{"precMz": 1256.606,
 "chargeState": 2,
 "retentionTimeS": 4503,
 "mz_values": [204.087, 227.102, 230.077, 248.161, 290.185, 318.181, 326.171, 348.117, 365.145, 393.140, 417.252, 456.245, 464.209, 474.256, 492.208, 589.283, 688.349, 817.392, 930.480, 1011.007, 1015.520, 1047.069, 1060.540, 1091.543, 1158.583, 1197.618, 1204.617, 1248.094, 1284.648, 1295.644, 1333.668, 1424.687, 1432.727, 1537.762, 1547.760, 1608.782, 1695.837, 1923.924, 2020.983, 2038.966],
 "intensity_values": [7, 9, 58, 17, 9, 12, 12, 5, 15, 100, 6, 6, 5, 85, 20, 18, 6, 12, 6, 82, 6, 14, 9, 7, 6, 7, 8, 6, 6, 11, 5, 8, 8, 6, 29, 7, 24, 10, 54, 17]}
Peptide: DNYVPEVSALEHDIIEVDPETK
Probability: 0.99
Mods: none
Elemental formula: C110H170N26O41
Monoisotopic mass: 2511.2017 Da
Explained intensity: 82%
Protein: Small ribosomal subunit protein eS17 (PSYICH_LOCUS2796, A0A9P0CLN7)
Position in protein: 82-103
Peak assignments:
- 248.161: y2+
- 474.256: y4+
- 589.283: y5+
- 688.349: y6+
- 817.392: y7+
- 930.480: y8+
- 1158.583: y10+
- 1295.644: y11+
- 1424.687: y12+
- 1537.762: y13+
- 2020.983: y18+
- 1011.007: y18++
- 1060.540: y19++
- 230.077: b2+
- 393.140: b3+
- 492.208: b4+
- 1695.837: b15+
- 1923.924: b17+
- 2038.966: b18+
- 456.245: y4-H2O+
- 365.145: a3+
- 464.209: a4+
- 1248.094: precursor-NH3++
- 227.102: PE internal
- 326.171: VPE internal

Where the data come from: The sample comes from Psylliodes chrysocephalus. The sample: material: whole body, adult females (pool of 4). Protein cleavage by trypsin. The instrument in this experiment was Q Exactive; ions were fragmented by HCD.